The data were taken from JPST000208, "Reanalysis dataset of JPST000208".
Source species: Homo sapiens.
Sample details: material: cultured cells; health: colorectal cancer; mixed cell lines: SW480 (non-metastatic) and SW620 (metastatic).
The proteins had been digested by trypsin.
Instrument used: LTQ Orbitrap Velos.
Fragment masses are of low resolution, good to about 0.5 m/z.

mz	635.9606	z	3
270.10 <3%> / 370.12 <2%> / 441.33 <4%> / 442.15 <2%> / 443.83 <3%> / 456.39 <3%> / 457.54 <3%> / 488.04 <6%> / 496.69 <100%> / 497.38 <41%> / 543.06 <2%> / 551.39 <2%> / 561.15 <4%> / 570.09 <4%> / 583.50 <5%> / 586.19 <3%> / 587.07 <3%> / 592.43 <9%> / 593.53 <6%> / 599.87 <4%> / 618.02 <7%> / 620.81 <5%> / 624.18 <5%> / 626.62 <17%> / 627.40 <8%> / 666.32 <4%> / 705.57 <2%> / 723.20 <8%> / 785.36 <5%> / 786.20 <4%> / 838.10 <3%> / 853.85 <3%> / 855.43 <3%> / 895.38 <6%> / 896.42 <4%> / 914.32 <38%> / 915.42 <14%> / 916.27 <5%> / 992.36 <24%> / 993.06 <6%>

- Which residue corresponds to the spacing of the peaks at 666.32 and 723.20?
  Peak-to-peak difference 56.88; matches glycine (G), residue mass 57.02.

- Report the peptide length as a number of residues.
  Its length is 20 residues.

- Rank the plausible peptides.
  1. AKAGLESGAEPGDGDSDTTK | 99%

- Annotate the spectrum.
  441.33 is b5; 496.69 is y10^2; 551.39 is y5; 561.15 is y11^2; 592.43 is b13^2; 620.81 is b14^2; 666.32 is y6; 723.20 is y7; 785.36 is b9; 786.20 is b9+i; 853.85 is y18^2; 895.38 is y9; 914.32 is b10; 915.42 is b10+i; 992.36 is y10